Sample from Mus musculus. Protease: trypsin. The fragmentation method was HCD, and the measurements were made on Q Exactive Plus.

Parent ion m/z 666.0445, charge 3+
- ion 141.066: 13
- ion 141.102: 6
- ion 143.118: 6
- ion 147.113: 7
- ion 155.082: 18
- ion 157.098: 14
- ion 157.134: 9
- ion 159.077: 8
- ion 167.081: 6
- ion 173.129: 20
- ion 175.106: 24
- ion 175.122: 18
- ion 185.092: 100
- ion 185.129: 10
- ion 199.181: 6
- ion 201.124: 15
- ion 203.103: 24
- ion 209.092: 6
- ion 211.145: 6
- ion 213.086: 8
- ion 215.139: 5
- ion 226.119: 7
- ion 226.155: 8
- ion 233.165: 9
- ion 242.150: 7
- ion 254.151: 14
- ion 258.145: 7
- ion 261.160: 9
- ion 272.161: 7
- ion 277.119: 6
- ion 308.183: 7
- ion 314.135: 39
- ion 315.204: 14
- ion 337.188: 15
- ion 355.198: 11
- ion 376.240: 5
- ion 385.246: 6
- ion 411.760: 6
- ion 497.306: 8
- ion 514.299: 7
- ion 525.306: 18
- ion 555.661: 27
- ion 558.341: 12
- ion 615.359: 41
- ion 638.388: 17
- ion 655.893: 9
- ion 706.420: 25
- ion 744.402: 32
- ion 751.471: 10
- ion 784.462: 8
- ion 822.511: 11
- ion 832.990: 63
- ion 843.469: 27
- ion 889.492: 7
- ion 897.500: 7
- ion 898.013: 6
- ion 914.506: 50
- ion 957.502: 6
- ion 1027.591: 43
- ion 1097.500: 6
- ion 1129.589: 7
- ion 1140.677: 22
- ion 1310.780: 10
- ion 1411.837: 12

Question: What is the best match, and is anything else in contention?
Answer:
* TTEPGVTGLILAVEGPASKR, 0.99

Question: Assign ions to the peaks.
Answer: b2-H2O+ = 185.092; y17++ = 832.990; y9+ = 914.506; y10+ = 1027.591; y6+ = 615.359; b3-H2O+ = 314.135; y7+ = 744.402; y17+++ = 555.661; y8+ = 843.469; y14++ = 706.420; a2+ = 175.106; b2+ = 203.103; y11+ = 1140.677; int VT-CO = 173.129; y1+ = 175.122; int PGVTGL = 525.306; int PG = 155.082; int VT = 201.124; int PGV = 254.151; int GV = 157.098; int TG-H2O = 141.066; y14+ = 1411.837; y5+ = 558.341; int PGVT = 355.198; y13+ = 1310.780; int LA = 185.129; y13++ = 655.893; int LA-CO = 157.134; int TG = 159.077; y16++ = 784.462; int TGL = 272.161; y10++ = 514.299; int GVT = 258.145; int GPA = 226.119; y6++ = 308.183; int TGLI = 385.246